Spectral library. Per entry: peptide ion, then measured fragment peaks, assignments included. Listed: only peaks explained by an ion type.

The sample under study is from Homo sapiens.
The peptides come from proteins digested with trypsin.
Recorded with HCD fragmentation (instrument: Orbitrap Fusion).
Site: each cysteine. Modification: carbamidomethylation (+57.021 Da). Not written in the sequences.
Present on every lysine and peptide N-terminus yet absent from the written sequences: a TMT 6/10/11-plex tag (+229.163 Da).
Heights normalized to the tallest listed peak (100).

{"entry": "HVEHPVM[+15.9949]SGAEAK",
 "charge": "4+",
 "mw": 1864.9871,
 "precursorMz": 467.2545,
 "data": {"102.055": [16.5, "imm E"], "110.071": [24.6, "imm H"], "230.170": [43.9, "cleaved tag"], "310.178": [6.7, "b6+++"], "359.188": [11.5, "b7+++"], "359.525": [12.3, "b7+++ M+1"], "366.703": [32.7, "b4++"], "367.229": [8.4, "b1"], "376.275": [100.0, "y1"], "415.230": [10.4, "b5++"], "447.313": [92.2, "y2"], "464.764": [39.6, "b6++"], "538.281": [19.3, "b7++"], "558.345": [24.3, "y3-H2O"], "572.791": [10.4, "b8-H2O++"], "576.355": [33.3, "y3"], "595.341": [20.9, "b3"], "601.304": [25.5, "b9-H2O++"], "610.308": [22.5, "b9++"], "645.827": [18.6, "b10++"], "647.393": [7.1, "y4"], "704.407": [9.1, "y5"], "732.399": [51.6, "b4"]}}
Probability: 99%

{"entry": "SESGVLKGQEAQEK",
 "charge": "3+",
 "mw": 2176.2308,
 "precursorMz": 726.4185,
 "data": {"230.170": [100.0, "cleaved tag"], "317.203": [12.7, "b1"], "376.275": [50.6, "y1"], "418.251": [8.1, "a2"], "446.245": [21.8, "b2"], "505.319": [26.0, "y2"], "580.360": [33.2, "b7++"], "590.298": [9.6, "b4"], "633.378": [20.6, "y3"], "661.373": [20.6, "a5"], "672.895": [27.5, "b9++"], "688.405": [27.9, "y8++"], "689.366": [27.3, "b5"], "704.412": [34.2, "y4"], "720.417": [47.7, "prec-H2O+++"], "720.746": [75.9, "prec-NH3+++"], "737.419": [45.7, "b10++"], "744.942": [23.2, "y9++"], "772.940": [22.7, "b11++"], "802.452": [14.5, "b6"], "822.990": [10.6, "y11++"], "833.458": [26.9, "y5"], "836.966": [25.6, "b12++"], "866.502": [46.2, "y12++"], "901.491": [24.3, "b13++"], "931.024": [15.8, "y13++"], "1018.535": [53.7, "y7"]}}
Probability: 99%

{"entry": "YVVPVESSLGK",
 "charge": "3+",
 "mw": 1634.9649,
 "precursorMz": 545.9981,
 "data": {"102.055": [8.4, "imm E"], "136.076": [8.4, "imm Y"], "169.133": [6.0, "VP-CO internal"], "197.128": [6.9, "VP internal"], "230.170": [24.4, "cleaved tag"], "326.171": [10.4, "PVE internal"], "376.275": [67.7, "y1"], "393.234": [5.9, "b1"], "433.297": [92.7, "y2"], "492.302": [19.6, "b2"], "591.370": [100.0, "b3"], "633.413": [11.2, "y4"], "720.445": [14.9, "y5"], "769.478": [10.2, "b5-H2O"], "787.492": [29.5, "b5"], "849.487": [8.6, "y6"], "916.535": [7.0, "b6"], "1072.588": [9.8, "b8-H2O"]}}
Probability: 99%

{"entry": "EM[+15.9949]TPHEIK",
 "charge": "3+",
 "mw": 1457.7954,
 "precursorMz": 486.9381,
 "data": {"110.071": [39.8, "imm H"], "230.170": [75.0, "cleaved tag"], "331.217": [10.1, "a1"], "359.212": [9.5, "b1"], "376.275": [94.5, "y1"], "378.234": [16.5, "y4++"], "421.207": [28.4, "b5++"], "426.760": [24.4, "y5++"], "465.606": [82.2, "prec-CH4SO+++"], "489.360": [77.7, "y2"], "506.247": [18.1, "b2"], "543.297": [50.9, "b3-CH4SO"], "607.296": [41.5, "b3"], "618.403": [100.0, "y3"], "755.462": [20.6, "y4"], "852.514": [8.9, "y5"]}}
Probability: 99%

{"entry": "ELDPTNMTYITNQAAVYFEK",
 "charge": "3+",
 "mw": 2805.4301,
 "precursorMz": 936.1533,
 "data": {"104.053": [7.4, "imm M"], "136.076": [35.0, "imm Y"], "215.138": [4.0, "IT internal"], "216.098": [6.0, "TN internal"], "230.170": [22.4, "cleaved tag"], "243.109": [9.4, "NQ internal"], "314.146": [6.4, "NQA internal"], "344.156": [10.6, "TNQ internal"], "359.213": [9.0, "b1"], "376.275": [40.2, "y1"], "415.194": [7.3, "TNQA internal"], "472.297": [6.9, "b2"], "505.318": [34.7, "y2"], "587.324": [80.0, "b3"], "652.387": [61.4, "y3"], "767.416": [5.8, "b5-H2O"], "785.426": [24.9, "b5"], "815.451": [100.0, "y4"], "881.454": [3.8, "b6-H2O"], "899.468": [45.1, "b6"], "914.519": [50.1, "y5"], "985.556": [58.4, "y6"], "1002.514": [4.9, "y15-H2O++"], "1030.507": [24.3, "b7"], "1056.593": [40.0, "y7"], "1103.560": [4.0, "a8"], "1113.545": [35.6, "b8-H2O"], "1131.557": [39.2, "b8"], "1184.653": [9.8, "y8"], "1266.620": [6.8, "a9"], "1276.609": [11.1, "b9-H2O"], "1294.619": [36.6, "b9"], "1298.695": [11.0, "y9"], "1382.717": [5.0, "y10-NH3"], "1399.741": [13.8, "y10"], "1407.703": [26.2, "b10"], "1508.742": [7.0, "b11"]}}
Probability: 99%